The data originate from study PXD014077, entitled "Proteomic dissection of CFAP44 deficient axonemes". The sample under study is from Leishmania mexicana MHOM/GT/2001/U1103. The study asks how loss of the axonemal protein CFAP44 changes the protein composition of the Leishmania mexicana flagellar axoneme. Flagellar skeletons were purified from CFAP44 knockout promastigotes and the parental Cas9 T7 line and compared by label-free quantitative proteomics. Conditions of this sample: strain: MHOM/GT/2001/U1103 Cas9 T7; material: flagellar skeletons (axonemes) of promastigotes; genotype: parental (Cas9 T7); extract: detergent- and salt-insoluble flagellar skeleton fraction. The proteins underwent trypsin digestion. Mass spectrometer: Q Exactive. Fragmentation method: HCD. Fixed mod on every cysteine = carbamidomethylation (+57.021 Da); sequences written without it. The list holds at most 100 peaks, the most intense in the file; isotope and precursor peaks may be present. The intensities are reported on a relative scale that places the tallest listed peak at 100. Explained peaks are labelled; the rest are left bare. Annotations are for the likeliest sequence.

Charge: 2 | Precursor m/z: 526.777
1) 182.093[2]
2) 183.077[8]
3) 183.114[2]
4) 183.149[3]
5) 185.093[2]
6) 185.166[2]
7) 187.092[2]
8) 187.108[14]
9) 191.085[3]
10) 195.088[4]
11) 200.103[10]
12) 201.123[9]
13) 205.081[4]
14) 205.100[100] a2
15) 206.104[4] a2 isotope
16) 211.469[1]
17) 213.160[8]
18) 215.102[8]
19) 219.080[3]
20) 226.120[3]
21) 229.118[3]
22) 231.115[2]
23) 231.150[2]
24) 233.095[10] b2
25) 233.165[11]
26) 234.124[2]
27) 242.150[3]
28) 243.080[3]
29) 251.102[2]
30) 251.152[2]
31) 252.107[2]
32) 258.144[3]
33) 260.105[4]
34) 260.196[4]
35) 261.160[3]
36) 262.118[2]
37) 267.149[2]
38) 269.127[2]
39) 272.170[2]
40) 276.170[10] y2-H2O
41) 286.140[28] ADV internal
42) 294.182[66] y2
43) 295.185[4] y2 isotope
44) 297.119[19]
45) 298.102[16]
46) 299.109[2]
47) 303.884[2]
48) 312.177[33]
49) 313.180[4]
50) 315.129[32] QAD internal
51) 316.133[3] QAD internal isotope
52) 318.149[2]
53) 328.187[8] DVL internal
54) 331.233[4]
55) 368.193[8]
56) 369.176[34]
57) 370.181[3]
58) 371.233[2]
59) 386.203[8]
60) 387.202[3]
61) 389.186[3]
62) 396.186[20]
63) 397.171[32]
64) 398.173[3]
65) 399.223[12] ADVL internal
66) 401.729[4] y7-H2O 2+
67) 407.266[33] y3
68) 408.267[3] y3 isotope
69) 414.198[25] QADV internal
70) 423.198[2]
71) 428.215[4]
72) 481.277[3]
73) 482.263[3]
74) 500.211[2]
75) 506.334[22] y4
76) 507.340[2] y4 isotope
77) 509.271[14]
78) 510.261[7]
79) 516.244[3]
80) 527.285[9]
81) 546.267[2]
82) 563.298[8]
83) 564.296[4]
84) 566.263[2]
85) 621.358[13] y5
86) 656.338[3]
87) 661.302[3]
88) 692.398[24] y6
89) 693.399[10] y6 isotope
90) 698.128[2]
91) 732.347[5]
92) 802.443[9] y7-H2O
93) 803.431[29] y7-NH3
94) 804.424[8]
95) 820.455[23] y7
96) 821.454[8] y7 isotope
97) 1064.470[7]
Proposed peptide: TMQADVLFK
Confidence: high
PTMs: none
Chemical formula: C47H77N11O14S
Share of listed intensity explained: 53%
Cleavages seen: 6 of 8
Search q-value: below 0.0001
Protein match: Dynein heavy chain (LMXM_13_1650, E9API9)
Position in protein: 4369-4377